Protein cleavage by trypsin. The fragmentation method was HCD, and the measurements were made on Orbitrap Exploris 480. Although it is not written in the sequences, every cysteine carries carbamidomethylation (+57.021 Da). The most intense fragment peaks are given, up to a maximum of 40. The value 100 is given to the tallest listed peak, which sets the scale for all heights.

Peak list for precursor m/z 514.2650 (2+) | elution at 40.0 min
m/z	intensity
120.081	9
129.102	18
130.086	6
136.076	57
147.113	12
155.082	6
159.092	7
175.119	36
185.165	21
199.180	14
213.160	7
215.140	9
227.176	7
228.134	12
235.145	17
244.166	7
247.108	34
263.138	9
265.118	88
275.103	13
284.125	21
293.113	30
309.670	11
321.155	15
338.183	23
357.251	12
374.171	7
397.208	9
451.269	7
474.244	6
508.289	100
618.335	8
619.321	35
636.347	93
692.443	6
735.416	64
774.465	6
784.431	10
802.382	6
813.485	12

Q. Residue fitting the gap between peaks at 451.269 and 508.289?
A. A difference of 57.020 is observed; it matches glycine (G), residue mass 57.021.

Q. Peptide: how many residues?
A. Its length is 8 residues.

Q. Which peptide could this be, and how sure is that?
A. EYVQGIYR (prob. 99%)

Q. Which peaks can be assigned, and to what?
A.
136.076,Y immonium
175.119,y(1)
228.134,int VQ
235.145,int YV-CO
263.138,int YV
265.118,a(2)
275.103,b(2)-H2O
293.113,b(2)
321.155,y(2)-NH3
338.183,y(2)
374.171,b(3)-H2O
451.269,y(3)
508.289,y(4)
619.321,y(5)-NH3
636.347,y(5)
735.416,y(6)

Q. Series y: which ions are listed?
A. y1, y2, y3, y4, y5 and y6.

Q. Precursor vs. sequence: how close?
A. The calculated m/z equals 514.2640; accordingly, the error equals +1.9 ppm.